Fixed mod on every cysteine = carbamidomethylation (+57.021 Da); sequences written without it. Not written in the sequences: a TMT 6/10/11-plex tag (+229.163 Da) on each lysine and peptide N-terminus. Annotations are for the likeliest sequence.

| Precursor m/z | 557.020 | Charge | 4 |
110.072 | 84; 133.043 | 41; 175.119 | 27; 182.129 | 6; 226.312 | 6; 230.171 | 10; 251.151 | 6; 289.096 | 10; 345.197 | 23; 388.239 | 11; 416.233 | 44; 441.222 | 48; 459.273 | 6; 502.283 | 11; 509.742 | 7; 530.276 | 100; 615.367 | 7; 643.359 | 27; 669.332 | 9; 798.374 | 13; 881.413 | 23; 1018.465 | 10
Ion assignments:
175.119: y1
441.222: y3
669.332: y5
798.374: y6
345.197: b1
416.233: b2
530.276: b3
643.359: b4
881.413: y7-CH4SO
1018.465: y8-CH4SO
388.239: a2
502.283: a3
615.367: a4
251.151: IH internal
289.096: CQ internal
110.072: immonium H
133.043: immonium C(cam)
230.171: tag ion
Peptide call: DANLCQVIHM(ox)ELDHER (confidence 99%)
Modifications: oxidation on M10
Elemental formula: C89[13C]4H150N27[15N]O31S2
Cleavages seen: 8 of 15
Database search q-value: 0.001
Taxon: Homo sapiens
Precursor neutral mass: 2224.051 Da
Specificity: one end was not made by the enzyme
Residues the ladder does not order: C5-M10, L12-D13, H14-E15

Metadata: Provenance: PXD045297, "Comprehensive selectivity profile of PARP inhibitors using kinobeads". Taxonomy: Homo sapiens. Proteins were digested with trypsin.